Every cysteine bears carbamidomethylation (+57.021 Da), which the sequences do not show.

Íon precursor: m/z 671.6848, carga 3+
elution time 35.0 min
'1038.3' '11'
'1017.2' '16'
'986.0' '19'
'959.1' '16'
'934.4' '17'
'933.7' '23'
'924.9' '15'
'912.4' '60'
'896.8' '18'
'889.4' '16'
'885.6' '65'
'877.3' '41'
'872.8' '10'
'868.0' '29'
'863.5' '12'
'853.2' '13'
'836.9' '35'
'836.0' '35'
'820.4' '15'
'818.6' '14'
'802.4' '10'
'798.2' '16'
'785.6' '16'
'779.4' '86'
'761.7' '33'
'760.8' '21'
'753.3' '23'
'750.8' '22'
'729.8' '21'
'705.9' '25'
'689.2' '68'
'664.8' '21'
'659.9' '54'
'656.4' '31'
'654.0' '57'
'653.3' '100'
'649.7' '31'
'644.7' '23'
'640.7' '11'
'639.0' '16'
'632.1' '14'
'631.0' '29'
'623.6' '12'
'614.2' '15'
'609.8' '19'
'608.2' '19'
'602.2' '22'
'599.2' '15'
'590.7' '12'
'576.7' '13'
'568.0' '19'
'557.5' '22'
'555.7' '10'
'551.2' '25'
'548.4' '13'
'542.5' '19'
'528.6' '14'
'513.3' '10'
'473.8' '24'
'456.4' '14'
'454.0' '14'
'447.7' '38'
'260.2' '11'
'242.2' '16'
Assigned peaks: y2 +LK at 260.2, y5 +QTI at 602.2, y6 +S at 689.2, y7 +I at 802.4, y8 +S at 889.4, y10 2+ +PD at 551.2, y11 2+ +N at 608.2, y14 2+ +VLE at 779.4, y16 2+ +TS at 872.8, b7 at 798.2, b8 +N at 912.4, b16 2+ at 877.3
Proposed peptide: MHTSVLENPDSISQTILK
Match probability: 0.99
Mods: none
Formula: C86H145N23O30S
Monoisotopic mass: 2012.0248 Da
Bonds covered: 9 of 17
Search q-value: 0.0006
Protein: Flotillin-like protein FloA (floA, A0A2T5IAC3)
Location: 189-206
Observed mass: 2012.033 Da
Residues the ladder does not order: M1-H2, T3-S4, V5-E7, P9-D10, Q14-I16, L17-K18

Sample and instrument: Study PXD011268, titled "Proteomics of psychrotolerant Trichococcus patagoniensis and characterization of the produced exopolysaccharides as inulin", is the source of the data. The specimen is from Trichococcus patagoniensis. Recorded for this sample: strain: DSM 18806T; material: cells; treatment: growth at 0 °C; extract: French press lysate, in-gel tryptic digest; fraction: gel slice c. Protease used: trypsin. Instrument = LTQ Orbitrap; fragmentation = CID. Expect fragment mass errors of up to 0.5 m/z.